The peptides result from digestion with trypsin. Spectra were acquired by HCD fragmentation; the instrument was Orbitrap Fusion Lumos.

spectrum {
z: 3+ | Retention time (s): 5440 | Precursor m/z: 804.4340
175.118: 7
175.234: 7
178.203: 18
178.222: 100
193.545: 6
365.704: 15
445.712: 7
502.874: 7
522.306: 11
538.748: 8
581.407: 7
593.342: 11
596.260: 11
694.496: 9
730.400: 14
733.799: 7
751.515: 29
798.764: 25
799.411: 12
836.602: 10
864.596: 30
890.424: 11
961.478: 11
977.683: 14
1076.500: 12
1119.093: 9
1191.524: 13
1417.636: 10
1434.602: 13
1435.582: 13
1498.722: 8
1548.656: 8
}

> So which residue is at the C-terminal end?
Arginine, i.e. R.

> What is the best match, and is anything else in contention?
1. RVVLLLGLLNEDDAC[Carbamidomethyl]HASFLR (prob. 99%)

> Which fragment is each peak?
864.596: b8, 751.515: b7, 798.764: parent-NH3+++, 365.704: y6++, 730.400: y6, 977.683: b9, 1434.602: y12, 1191.524: y10, 1076.500: y9, 961.478: y8, 596.260: y10++, 593.342: y5, 522.306: y4, 890.424: y7, 836.602: a8, 1119.093: b20++, 694.496: b6, 538.748: y9++, 581.407: b5, 175.118: y1, 445.712: y7++

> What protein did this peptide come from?
E3 ubiquitin-protein ligase RNF213 (RNF213, Q63HN8), residues 3560 to 3580.

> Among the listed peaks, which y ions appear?
y1, y4, y5, y6, y7, y8, y9, y10 and y12.

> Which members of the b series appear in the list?
b5, b6, b7, b8, b9 and b20.